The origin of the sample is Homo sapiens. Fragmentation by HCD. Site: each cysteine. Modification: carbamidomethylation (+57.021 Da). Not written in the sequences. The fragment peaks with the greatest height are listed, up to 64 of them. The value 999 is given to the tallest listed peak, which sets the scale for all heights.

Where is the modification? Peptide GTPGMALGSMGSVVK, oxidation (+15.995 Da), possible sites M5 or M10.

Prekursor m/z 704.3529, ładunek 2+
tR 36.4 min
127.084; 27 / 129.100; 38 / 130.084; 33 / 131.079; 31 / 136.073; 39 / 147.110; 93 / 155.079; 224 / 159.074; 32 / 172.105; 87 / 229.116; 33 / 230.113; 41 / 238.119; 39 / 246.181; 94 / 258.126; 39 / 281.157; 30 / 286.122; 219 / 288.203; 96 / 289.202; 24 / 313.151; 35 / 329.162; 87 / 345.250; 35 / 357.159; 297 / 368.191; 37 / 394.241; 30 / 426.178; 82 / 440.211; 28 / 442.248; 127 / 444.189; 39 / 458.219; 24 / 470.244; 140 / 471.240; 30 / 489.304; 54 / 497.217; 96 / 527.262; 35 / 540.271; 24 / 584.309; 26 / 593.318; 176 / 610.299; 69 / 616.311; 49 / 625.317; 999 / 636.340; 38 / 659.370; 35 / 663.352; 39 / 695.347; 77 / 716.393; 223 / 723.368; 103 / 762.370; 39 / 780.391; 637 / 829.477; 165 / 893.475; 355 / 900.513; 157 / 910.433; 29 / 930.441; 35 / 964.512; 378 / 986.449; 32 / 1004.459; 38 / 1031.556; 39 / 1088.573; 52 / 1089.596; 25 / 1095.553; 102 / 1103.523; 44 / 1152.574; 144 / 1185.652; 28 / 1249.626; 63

The residue carrying it is M10: GTPGMALGSM[Oxidation]GSVVK. Placement on M10 fits y8 at 780.391, y9 at 893.475 and y10 at 964.512; placement on M5 does not.

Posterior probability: 99%
Peak annotations:
mz,ion
130.084,y1-17
131.079,a2
147.110,y1
159.074,b2
238.119,b3-18
246.181,y2
286.122,internal PGM
313.151,b4
345.250,y3
357.159,internal PGMA
426.178,b5-18
444.189,b5
470.244,internal PGMAL
489.304,y5
497.217,b6-18
527.262,internal PGMALG
593.318,y13-64^2
610.299,b7-18
616.311,y13-18^2
625.317,y13^2
636.340,y6
659.370,y7-64
695.347,parent-18^2
716.393,y8-64
723.368,y7
780.391,y8
829.477,y9-64
893.475,y9
900.513,y10-64
964.512,y10
1031.556,y11-64
1088.573,y12-64
1095.553,y11
1152.574,y12
1249.626,y13